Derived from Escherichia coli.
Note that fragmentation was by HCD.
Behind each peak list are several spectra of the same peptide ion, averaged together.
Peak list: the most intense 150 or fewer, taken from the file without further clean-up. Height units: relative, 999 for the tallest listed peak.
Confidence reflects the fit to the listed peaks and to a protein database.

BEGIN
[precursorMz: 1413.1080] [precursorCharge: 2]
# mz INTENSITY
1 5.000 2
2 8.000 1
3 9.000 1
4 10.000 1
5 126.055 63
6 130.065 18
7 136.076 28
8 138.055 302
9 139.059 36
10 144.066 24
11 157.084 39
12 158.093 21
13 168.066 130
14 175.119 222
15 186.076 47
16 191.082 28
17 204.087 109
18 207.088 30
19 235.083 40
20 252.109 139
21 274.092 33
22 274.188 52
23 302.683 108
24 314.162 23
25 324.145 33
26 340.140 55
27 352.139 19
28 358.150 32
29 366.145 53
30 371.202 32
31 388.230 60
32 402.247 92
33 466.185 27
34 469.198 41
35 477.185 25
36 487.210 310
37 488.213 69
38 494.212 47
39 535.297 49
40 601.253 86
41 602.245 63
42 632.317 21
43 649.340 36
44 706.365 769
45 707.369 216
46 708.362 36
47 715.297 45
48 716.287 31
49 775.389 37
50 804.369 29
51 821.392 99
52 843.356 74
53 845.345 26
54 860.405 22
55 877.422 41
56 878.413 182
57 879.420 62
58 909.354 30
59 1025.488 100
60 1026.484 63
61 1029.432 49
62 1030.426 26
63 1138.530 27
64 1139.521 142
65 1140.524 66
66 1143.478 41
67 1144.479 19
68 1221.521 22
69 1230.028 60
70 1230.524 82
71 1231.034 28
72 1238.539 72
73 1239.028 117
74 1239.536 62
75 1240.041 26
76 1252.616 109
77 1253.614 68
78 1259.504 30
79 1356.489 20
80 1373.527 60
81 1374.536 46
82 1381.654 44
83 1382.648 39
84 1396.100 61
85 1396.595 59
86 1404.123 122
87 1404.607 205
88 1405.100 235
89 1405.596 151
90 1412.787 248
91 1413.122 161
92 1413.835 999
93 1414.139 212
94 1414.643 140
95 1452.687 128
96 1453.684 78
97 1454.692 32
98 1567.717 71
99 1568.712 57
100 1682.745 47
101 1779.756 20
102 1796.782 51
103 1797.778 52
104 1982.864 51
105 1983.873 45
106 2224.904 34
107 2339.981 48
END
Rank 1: YWHNGGQWNDDAELNFGN[Deamidated]GNFNVR, very high, 99%
Modifications: deamidation on N18; Molecular formula: C125H165N37O40; Matched intensity: 60%; Backbone bonds with an ion: 21 of 23; Residues the ladder does not order: Y1-W2
Assigned peaks: y1 175.119, y2 274.188, y3 388.230, y4 535.297, y5 649.340, y6 706.365, y7 821.392, y8 878.413, y9 1025.488, y10 1139.521, y11 1252.616, y12 1381.654, y13 1452.687, y14 1567.717, y15 1682.745, y16 1796.782, y17 1982.864, y22 2+ 1238.539, b3 487.210, b4 601.253, b6 715.297, b7 843.356, b8 1029.432, b9 1143.478, b11 1373.527, y1-NH3 158.093, y3-NH3 371.202, y5-NH3 632.317, y7-NH3 804.369, y16-NH3 1779.756, y22-NH3 2+ 1230.028, b3-H2O 469.198, prec-NH3 2+ 1404.607, prec 2+ 1413.122, HN internal 252.109, WH internal 324.145, imm. Y 136.076, b3 13C 488.213, y6 13C 707.369, y6 13C2 708.362, y8 13C 879.420, y9 13C 1026.484, b8 13C 1030.426, y10 13C 1140.524, b9 13C 1144.479, y22-NH3 2+ 13C 1230.524, y22-NH3 2+ 13C2 1231.034, y22 2+ 13C 1239.028, y22 2+ 13C2 1239.536, y22 2+ 13C3 1240.041, y11 13C 1253.614, b11 13C 1374.536, y12 13C 1382.648, prec-NH3 2+ 13C 1405.100, prec-NH3 2+ 13C2 1405.596, y13 13C 1453.684, y13 13C2 1454.692, y14 13C 1568.712, y16 13C 1797.778, y17 13C 1983.873